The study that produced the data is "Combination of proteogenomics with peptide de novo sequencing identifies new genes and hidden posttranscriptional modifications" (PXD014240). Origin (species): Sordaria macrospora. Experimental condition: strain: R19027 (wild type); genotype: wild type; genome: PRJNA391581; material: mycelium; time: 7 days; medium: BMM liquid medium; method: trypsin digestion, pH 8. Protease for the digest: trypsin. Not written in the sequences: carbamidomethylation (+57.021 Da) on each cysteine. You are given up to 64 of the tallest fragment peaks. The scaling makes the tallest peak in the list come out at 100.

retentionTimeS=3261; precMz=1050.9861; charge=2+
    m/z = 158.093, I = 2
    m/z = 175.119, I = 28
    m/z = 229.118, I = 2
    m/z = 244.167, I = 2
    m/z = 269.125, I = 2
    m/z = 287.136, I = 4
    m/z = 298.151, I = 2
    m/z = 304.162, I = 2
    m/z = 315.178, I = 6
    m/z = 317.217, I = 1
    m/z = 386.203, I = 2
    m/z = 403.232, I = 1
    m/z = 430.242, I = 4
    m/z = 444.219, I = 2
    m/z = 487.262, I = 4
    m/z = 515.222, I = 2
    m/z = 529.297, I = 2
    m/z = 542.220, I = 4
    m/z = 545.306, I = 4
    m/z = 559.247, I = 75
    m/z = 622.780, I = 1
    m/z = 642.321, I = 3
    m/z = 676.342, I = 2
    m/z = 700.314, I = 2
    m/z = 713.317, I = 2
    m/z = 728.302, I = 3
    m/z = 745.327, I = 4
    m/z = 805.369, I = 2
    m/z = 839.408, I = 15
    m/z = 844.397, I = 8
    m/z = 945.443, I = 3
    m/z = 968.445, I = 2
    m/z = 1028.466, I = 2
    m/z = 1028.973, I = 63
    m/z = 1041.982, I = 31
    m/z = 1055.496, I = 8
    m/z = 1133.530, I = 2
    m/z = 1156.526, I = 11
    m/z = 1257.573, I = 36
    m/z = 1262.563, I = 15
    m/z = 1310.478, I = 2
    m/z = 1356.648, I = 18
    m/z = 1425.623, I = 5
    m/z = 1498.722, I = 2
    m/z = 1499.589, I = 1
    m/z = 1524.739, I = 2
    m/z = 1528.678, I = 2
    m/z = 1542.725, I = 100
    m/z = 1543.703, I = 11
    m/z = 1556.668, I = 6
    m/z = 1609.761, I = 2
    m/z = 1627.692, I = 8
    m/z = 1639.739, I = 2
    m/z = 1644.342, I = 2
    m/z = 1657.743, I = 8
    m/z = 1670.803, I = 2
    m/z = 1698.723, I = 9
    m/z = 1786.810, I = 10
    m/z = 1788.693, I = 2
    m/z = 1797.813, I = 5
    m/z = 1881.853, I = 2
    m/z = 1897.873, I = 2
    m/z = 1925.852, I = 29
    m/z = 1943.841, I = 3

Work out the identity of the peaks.
175.119  y1
304.162  y2
403.232  y3
545.306  y5
676.342  y6
839.408  y7
968.445  y8
1055.496  y9
1156.526  y10
1257.573  y11
1356.648  y12
1542.725  y13
1657.743  y14
1786.810  y15
315.178  b3
444.219  b4
559.247  b5
745.327  b6
844.397  b7
945.443  b8
1133.530  b10
1262.563  b11
1425.623  b12
713.317  b12^2
1556.668  b13
1627.692  b14
1698.723  b15
1797.813  b16
158.093  y1-NH3
287.136  y2-NH3
386.203  y3-NH3
1524.739  y13-H2O
1639.739  y14-H2O
1925.852  y16-NH3
298.151  b3-NH3
542.220  b5-NH3
728.302  b6-NH3
1028.466  b9-H2O
622.780  b11-H2O^2
1528.678  a13
1041.982  precursor-H2O^2
229.118  int(VE)

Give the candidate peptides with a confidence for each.
TGREDWVTTSEYMAAVER
Confidence in the match: 99%

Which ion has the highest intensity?
The ion y13 gives the peak at m/z 1542.725; it corresponds to the last 13 residues (WVTTSEYMAAVER), charge 1+.

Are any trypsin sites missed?
Yes; the enzyme missed 1, after R3.